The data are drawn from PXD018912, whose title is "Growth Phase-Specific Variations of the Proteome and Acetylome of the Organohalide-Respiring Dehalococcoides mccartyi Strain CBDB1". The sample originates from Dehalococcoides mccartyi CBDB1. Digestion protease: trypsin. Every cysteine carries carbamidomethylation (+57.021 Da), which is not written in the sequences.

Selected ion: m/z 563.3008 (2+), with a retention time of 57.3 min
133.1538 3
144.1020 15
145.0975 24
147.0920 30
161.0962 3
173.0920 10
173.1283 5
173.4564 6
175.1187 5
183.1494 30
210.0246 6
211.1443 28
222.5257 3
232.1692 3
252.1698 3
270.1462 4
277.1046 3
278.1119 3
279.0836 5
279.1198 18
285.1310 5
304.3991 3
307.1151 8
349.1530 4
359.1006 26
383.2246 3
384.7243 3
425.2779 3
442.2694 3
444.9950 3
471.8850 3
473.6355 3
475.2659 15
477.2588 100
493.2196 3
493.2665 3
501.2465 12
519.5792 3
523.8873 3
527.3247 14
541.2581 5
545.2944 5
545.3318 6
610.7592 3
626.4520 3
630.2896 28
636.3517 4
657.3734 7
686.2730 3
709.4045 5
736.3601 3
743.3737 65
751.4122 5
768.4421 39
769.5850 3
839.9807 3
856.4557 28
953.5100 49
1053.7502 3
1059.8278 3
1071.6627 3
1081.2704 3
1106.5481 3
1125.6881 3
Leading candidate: TAPLIEYYR (0.99)
Modifications: none
Chemical formula: C53H80N12O15
Precursor mass error: +0.4 ppm
Bond coverage: 6 of 8
Protein: Adenylate kinase (adk, Q3ZZQ3)
Position in protein: 179-187
Taxon: Dehalococcoides mccartyi
Explained peaks:
477.2588 → y7²⁺
743.3737 → y5
953.5100 → y7
183.1494 → internal PL-CO
211.1443 → internal PL
630.2896 → y4
856.4557 → y6
145.0975 → a2
501.2465 → y3
173.0920 → b2
175.1187 → y1
270.1462 → b3